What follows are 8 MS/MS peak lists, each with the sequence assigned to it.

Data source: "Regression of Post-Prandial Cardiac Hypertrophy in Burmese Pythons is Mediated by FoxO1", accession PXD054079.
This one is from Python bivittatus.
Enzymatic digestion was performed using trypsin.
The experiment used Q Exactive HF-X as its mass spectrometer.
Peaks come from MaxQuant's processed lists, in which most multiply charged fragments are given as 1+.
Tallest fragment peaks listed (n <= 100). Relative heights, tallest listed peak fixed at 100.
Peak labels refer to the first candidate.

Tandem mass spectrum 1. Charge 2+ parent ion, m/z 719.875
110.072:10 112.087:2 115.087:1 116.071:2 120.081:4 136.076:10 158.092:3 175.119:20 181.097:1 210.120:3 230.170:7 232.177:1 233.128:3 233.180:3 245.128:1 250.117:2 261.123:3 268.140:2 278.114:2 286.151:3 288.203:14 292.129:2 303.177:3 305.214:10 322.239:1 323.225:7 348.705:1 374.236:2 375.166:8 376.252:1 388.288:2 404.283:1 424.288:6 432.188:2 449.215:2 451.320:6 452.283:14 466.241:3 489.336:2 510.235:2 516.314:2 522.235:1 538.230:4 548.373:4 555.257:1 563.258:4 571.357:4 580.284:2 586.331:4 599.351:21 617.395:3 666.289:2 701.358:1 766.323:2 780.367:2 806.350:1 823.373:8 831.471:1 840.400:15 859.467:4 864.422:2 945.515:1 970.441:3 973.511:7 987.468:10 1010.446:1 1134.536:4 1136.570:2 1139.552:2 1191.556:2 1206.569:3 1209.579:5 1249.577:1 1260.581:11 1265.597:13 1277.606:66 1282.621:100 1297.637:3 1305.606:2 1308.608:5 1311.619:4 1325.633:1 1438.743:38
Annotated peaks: 175.119 is y(1) +R; 303.177 is y(2) +Q; 466.241 is y(3) +Y; 580.284 is y(4) +N; 840.400 is y(6) +PY; 987.468 is y(7) +F; 452.283 is b(1) +(tmtpro)-F; 599.351 is b(2) +F; 859.467 is b(4) +PY; 973.511 is b(5) +N; 1136.570 is b(6) +Y; 158.092 is y(1)-17; 286.151 is y(2)-17; 449.215 is y(3)-17; 563.258 is y(4)-17; 823.373 is y(6)-17; 970.441 is y(7)-17; 424.288 is a(1); 571.357 is a(2); 831.471 is a(4); 945.515 is a(5); 1438.743 is parent; 375.166 is internal PYN; 522.235 is internal FPYN; 538.230 is internal PYNY; 666.289 is internal PYNYQ; 112.087 is imm(R-17); 120.081 is imm(F); 136.076 is imm(Y); 305.214 is cleaved tag
Rank 1: (tmtpro)-FFPYNYQR
Match probability: 99%
Other candidates: -
Calculated monoisotopic mass: 1437.7366 Da
Organism: Python bivittatus
Observed mass: 1437.735 Da

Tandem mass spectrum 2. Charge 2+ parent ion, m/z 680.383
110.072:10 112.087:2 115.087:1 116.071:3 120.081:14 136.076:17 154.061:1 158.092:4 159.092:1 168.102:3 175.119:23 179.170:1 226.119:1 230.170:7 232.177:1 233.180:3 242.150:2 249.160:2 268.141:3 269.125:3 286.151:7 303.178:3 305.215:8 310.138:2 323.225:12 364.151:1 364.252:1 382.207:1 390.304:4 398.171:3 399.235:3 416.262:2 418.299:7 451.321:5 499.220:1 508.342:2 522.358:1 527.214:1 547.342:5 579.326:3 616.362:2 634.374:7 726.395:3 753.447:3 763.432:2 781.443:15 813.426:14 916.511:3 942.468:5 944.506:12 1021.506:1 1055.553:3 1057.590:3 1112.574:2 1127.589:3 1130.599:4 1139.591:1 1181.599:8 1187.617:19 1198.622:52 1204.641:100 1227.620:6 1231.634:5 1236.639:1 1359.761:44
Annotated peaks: 175.119 is y(1) +R; 303.178 is y(2) +Q; 416.262 is y(3) +I; 579.326 is y(4) +Y; 726.395 is y(5) +F; 813.426 is y(6) +S; 942.468 is y(7) +E; 418.299 is b(1) +(tmtpro)-L; 547.342 is b(2) +E; 634.374 is b(3) +S; 781.443 is b(4) +F; 944.506 is b(5) +Y; 1057.590 is b(6) +I; 158.092 is y(1)-17; 286.151 is y(2)-17; 399.235 is y(3)-17; 616.362 is b(3)-18; 763.432 is b(4)-18; 390.304 is a(1); 753.447 is a(4); 916.511 is a(5); 1359.761 is parent; 364.151 is internal ESF; 398.171 is internal SFY; 527.214 is internal ESFY; 112.087 is imm(R-17); 120.081 is imm(F); 136.076 is imm(Y); 305.215 is cleaved tag
Rank 1: (tmtpro)-LESFYIQR
Match probability: 99%
Other candidates: -
Calculated monoisotopic mass: 1358.7519 Da
Organism: Python bivittatus
Observed mass: 1358.751 Da

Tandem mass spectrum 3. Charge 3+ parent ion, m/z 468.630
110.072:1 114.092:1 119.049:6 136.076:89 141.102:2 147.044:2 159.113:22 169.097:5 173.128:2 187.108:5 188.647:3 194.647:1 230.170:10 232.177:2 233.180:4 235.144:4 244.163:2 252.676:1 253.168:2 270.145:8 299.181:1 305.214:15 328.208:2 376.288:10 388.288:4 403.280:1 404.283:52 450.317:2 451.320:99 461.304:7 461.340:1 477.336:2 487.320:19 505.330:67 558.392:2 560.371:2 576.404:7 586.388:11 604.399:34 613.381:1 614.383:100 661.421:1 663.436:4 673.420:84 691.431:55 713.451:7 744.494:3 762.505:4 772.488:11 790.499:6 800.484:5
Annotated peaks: 451.320 is y(1) +K(tmtpro); 614.383 is y(2) +Y; 713.451 is y(3) +V; 800.484 is y(4) +S; 404.283 is b(1) +(tmtpro)-V; 505.330 is b(2) +T; 604.399 is b(3) +V; 691.431 is b(4) +S; 790.499 is b(5) +V; 299.181 is y(2)-17^2; 487.320 is b(2)-18; 586.388 is b(3)-18; 673.420 is b(4)-18; 772.488 is b(5)-18; 376.288 is a(1); 477.336 is a(2); 576.404 is a(3); 663.436 is a(4); 762.505 is a(5); 159.113 is internal VS-28; 169.097 is internal VS-18; 187.108 is internal VS; 136.076 is imm(Y); 305.214 is cleaved tag
Rank 1: (tmtpro)-VTVSVYK(tmtpro)
Match probability: 99%
Other candidates: -
Calculated monoisotopic mass: 1402.8681 Da
Organism: Python bivittatus
Observed mass: 1402.868 Da

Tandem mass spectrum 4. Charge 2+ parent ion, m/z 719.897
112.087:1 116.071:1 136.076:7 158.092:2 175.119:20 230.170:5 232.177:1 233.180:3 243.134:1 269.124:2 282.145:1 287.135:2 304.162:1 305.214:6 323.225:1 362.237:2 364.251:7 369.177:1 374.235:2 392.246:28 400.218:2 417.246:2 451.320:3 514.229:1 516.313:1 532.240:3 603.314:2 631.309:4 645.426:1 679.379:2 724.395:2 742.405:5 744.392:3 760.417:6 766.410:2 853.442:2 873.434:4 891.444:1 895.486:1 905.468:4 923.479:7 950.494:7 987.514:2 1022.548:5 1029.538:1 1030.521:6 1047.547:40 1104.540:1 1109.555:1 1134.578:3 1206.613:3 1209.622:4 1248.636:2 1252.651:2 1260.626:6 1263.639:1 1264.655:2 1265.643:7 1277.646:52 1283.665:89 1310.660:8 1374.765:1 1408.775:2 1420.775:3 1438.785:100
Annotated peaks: 175.119 is y(1) +R; 304.162 is y(2) +E; 417.246 is y(3) +L; 516.313 is y(4) +V; 679.379 is y(5) +Y; 766.410 is y(6) +S; 853.442 is y(7) +S; 950.494 is y(8) +P; 1047.547 is y(9) +P; 392.246 is b(1) +(tmtpro)-S; 760.417 is b(5); 923.479 is b(6) +Y; 1022.548 is b(7) +V; 158.092 is y(1)-17; 287.135 is y(2)-17; 400.218 is y(3)-17; 1029.538 is y(9)-18; 1030.521 is y(9)-17; 742.405 is b(5)-18; 905.468 is b(6)-18; 364.251 is a(1); 895.486 is a(6); 1438.785 is parent; 282.145 is internal PPS; 369.177 is internal PPSS; 532.240 is internal PPSSY; 631.309 is internal PPSSYV; 112.087 is imm(R-17); 136.076 is imm(Y); 305.214 is cleaved tag
Rank 1: (tmtpro)-SPPSSYVLER
Match probability: 99%
Other candidates: -
Calculated monoisotopic mass: 1437.7788 Da
Organism: Python bivittatus
Observed mass: 1437.779 Da

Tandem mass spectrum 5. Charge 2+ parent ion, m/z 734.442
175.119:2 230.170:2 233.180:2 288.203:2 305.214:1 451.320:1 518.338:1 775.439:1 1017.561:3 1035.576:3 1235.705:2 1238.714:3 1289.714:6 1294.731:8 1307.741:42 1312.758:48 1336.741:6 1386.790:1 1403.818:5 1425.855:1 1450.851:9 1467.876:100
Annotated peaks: 451.320 is y(1) +K(tmtpro); 518.338 is b(2) +(tmtpro)-GR; 775.439 is b(4) +QE; 1017.561 is b(6) +LE; 1467.876 is parent; 305.214 is cleaved tag
Rank 1: (tmtpro)-GRQELEK(tmtpro)
Match probability: 90%
Other candidates: -
Calculated monoisotopic mass: 1466.8702 Da
Organism: Python bivittatus
Observed mass: 1466.869 Da

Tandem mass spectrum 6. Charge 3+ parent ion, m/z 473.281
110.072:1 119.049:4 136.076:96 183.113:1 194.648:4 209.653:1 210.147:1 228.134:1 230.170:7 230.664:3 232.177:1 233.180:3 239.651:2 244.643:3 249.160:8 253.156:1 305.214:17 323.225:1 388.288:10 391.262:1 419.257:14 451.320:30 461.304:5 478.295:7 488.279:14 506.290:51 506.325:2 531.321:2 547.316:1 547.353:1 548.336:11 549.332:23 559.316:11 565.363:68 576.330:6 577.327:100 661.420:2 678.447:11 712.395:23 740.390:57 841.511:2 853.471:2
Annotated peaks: 451.320 is y(1) +K(tmtpro); 565.363 is y(2) +N; 678.447 is y(3) +I; 841.511 is y(4) +Y; 419.257 is b(1) +(tmtpro)-N; 506.290 is b(2) +S; 577.327 is b(3) +A; 740.390 is b(4) +Y; 853.471 is b(5) +I; 547.353 is y(2)-18; 548.336 is y(2)-17; 661.420 is y(3)-17; 488.279 is b(2)-18; 559.316 is b(3)-18; 391.262 is a(1); 478.295 is a(2); 549.332 is a(3); 712.395 is a(4); 228.134 is internal IN; 136.076 is imm(Y); 305.214 is cleaved tag
Rank 1: (tmtpro)-NSAYINK(tmtpro)
Match probability: 99%
Other candidates: -
Calculated monoisotopic mass: 1416.8222 Da
Organism: Python bivittatus
Observed mass: 1416.821 Da

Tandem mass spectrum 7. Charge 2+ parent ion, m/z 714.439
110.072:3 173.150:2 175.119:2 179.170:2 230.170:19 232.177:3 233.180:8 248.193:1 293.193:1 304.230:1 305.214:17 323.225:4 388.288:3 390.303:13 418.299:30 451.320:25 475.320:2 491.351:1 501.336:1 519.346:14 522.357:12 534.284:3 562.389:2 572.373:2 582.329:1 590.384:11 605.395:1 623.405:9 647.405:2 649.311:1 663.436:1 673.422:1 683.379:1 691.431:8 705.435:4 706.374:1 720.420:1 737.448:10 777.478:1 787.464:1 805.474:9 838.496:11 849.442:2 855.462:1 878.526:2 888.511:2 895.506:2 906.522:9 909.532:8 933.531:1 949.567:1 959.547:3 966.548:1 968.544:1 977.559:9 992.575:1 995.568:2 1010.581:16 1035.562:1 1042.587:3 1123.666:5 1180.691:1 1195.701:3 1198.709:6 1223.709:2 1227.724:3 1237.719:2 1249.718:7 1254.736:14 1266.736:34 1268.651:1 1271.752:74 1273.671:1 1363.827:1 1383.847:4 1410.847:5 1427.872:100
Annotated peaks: 451.320 is y(1) +K(tmtpro); 522.357 is y(2) +A; 623.405 is y(3) +T; 737.448 is y(4) +N; 838.496 is y(5) +T; 909.532 is y(6) +A; 1010.581 is y(7) +T; 418.299 is b(1) +(tmtpro)-L; 519.346 is b(2) +T; 590.384 is b(3) +A; 691.431 is b(4) +T; 805.474 is b(5) +N; 906.522 is b(6) +T; 977.559 is b(7) +A; 605.395 is y(3)-18; 720.420 is y(4)-17; 992.575 is y(7)-18; 501.336 is b(2)-18; 572.373 is b(3)-18; 673.422 is b(4)-18; 787.464 is b(5)-18; 888.511 is b(6)-18; 959.547 is b(7)-18; 390.303 is a(1); 491.351 is a(2); 562.389 is a(3); 663.436 is a(4); 777.478 is a(5); 878.526 is a(6); 949.567 is a(7); 705.435 is parent-18^2; 1427.872 is parent; 305.214 is cleaved tag
Rank 1: (tmtpro)-LTATNTAK(tmtpro)
Match probability: 99%
Other candidates: -
Calculated monoisotopic mass: 1426.8641 Da
Organism: Python bivittatus
Observed mass: 1426.863 Da

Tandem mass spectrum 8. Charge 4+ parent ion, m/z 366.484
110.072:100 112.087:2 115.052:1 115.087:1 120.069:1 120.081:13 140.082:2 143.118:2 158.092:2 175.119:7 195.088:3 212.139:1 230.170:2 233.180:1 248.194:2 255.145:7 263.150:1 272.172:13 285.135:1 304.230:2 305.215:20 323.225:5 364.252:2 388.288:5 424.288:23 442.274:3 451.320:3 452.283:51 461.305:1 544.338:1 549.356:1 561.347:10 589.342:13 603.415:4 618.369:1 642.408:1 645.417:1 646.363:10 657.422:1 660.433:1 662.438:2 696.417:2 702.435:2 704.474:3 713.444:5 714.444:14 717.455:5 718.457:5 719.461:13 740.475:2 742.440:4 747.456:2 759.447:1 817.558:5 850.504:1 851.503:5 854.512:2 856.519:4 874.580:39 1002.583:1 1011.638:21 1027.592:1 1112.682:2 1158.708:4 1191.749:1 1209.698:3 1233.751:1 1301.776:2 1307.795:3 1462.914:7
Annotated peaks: 175.119 is y(1) +R; 272.172 is y(2) +P; 704.474 is y(3) +K(tmtpro); 817.558 is y(4) +L; 874.580 is y(5) +G; 1011.638 is y(6) +H; 452.283 is b(1) +(tmtpro)-F; 589.342 is b(2) +H; 646.363 is b(3) +G; 759.447 is b(4) +L; 1191.749 is b(5) +K(tmtpro); 158.092 is y(1)-17; 255.145 is y(2)-17; 424.288 is a(1); 561.347 is a(2); 618.369 is a(3); 1462.914 is parent; 195.088 is internal HG; 603.415 is internal GLK(tmtpro); 740.475 is internal HGLK(tmtpro); 110.072 is imm(H); 112.087 is imm(R-17); 120.081 is imm(F); 305.215 is cleaved tag
Rank 1: (tmtpro)-FHGLK(tmtpro)PR
Match probability: 99%
Other candidates: -
Calculated monoisotopic mass: 1461.9065 Da
Organism: Python bivittatus
Observed mass: 1461.907 Da